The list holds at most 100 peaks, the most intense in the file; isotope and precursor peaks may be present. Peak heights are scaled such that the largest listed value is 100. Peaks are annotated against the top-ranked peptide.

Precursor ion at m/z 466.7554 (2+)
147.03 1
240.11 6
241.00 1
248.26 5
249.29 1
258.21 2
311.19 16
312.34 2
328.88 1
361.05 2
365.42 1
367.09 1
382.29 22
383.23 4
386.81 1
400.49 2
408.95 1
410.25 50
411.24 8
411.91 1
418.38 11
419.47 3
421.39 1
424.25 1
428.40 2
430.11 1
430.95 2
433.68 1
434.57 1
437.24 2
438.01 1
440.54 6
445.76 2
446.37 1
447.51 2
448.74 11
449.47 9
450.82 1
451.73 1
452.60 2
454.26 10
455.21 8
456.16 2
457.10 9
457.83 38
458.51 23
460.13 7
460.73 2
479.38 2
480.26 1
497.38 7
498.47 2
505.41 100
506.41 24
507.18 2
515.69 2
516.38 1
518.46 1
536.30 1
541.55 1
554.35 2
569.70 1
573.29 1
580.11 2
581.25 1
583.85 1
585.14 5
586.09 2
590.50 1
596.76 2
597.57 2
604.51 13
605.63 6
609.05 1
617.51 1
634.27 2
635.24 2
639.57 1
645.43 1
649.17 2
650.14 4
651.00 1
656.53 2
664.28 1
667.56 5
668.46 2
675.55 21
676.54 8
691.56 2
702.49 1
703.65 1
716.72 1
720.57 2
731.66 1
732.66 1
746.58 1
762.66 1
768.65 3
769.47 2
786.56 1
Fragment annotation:
b2-H2O 240.11
y2 248.26
b3-H2O 311.19
b4-H2O 410.25
y4 418.38
y4 isotope 419.47
p-H2O^2+ 457.83
b5-H2O 497.38
b5-H2O isotope 498.47
y5 505.41
y5 isotope 506.41
b6-H2O 554.35
y6 604.51
y6 isotope 605.63
b7-H2O 667.56
y7 675.55
y7 isotope 676.54
Interpretation: EQAVSGLTK - 99%
Mods: none
Formula: C39H69N11O15
Calculated monoisotopic mass: 931.4975 Da
Error: -1.3 ppm
Intensity explained: 58%
Backbone bonds with an ion: 5 of 8
Neutral mass: 931.496 Da

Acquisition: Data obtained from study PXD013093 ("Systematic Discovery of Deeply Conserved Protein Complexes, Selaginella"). Sample from Selaginella moellendorffii. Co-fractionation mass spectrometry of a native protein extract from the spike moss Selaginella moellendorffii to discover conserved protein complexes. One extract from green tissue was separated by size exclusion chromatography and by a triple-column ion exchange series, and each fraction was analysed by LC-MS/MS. Recorded for this sample: run type: fraction series; material: green tissue; extract: native protein extract, size exclusion chromatography; fraction: SEC fraction 23. Enzyme used for proteolysis: trypsin. Which instrument? Orbitrap Fusion Lumos. Fragment masses are of low resolution, good to about 0.5 m/z.